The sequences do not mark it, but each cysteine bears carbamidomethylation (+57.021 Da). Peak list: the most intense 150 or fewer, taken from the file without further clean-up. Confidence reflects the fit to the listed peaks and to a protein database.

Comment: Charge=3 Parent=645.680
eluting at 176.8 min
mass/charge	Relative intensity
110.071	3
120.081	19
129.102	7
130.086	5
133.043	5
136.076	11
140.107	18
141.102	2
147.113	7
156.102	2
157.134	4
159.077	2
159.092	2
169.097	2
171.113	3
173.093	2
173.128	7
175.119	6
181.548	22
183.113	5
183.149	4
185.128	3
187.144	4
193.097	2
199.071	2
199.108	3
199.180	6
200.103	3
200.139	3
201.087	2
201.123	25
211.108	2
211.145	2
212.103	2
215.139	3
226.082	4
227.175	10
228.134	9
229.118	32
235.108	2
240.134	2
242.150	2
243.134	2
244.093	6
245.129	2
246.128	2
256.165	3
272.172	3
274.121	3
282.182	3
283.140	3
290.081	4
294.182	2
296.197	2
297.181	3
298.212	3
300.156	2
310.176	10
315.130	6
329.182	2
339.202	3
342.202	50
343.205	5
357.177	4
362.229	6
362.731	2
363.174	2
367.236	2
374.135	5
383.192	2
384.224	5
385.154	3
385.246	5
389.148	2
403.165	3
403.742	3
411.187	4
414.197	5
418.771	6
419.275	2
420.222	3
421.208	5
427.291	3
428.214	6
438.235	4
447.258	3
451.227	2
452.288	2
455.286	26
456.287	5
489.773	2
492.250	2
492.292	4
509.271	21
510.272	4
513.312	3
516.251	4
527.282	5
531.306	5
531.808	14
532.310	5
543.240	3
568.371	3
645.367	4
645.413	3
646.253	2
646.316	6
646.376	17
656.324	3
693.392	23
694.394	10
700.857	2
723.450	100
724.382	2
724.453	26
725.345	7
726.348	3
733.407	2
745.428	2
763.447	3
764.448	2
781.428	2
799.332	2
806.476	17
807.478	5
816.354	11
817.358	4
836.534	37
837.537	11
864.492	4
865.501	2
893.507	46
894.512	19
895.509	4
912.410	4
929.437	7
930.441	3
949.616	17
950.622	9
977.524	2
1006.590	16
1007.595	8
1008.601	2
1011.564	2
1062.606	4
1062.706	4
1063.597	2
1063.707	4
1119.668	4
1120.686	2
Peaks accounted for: y1+ at 147.113, y2+ at 310.176, y3+ at 438.235, y4+ at 509.271, y5+ at 693.392, y6+ at 806.476, y6++ at 403.742, y7+ at 893.507, y7++ at 447.258, y8+ at 1006.590, y9+ at 1119.668, b2+ at 228.134, b3+ at 357.177, b4+ at 428.214, b5+ at 527.282, b6+ at 656.324, b7+ at 816.354, b8+ at 929.437, y1-H2O+ at 129.102, y1-NH3+ at 130.086, y3-H2O+ at 420.222, y3-NH3+ at 421.208, b2-NH3+ at 211.108, b4-NH3+ at 411.187, b7-NH3+ at 799.332, b8-NH3+ at 912.410, a2+ at 200.139, a3+ at 329.182, int EAV at 300.156, int NEA at 315.130, int SLK[+56.0262]-H2O at 367.236, int K[+56.0262]AQ at 384.224, int ECL-H2O at 385.154, int SLK[+56.0262] at 385.246, int VEC at 389.148, int ECL at 403.165, int NEAV at 414.197, int LLSL at 427.291, int ECLL at 516.251, immonium C(cam) at 133.043, immonium Y at 136.076, y4+ isotope at 510.272, y5+ isotope at 694.394, y6+ isotope at 807.478, b7+ isotope at 817.358, y7+ isotope at 894.512, y7+ 2nd isotope at 895.509, b8+ isotope at 930.441, y8+ isotope at 1007.595, y8+ 2nd isotope at 1008.601
Top candidate: INEAVECLLSLK[+56.0262]AQYK
ID confidence: highly likely
Chemical formula: C86H143N21O27S
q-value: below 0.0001
Protein match: Bifunctional glutamate/proline--tRNA ligase (EPRS1, P07814)
Residues: 850-865
Organism: Homo sapiens
Precursor neutral mass: 1934.018 Da
Residues whose order the peaks leave open: I1-N2

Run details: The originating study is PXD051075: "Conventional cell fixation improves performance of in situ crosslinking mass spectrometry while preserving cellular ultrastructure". Species in the dataset: Escherichia coli and Homo sapiens. Sample details: strain: A549; material: cells; treatment: no fixation; dose: 1 mM labeling reagent; time: 30 min labeling; medium: Ham's F-12K with 10% FBS. Enzyme used for proteolysis: trypsin. For these measurements the instrument was Orbitrap Eclipse and fragmentation was done by HCD.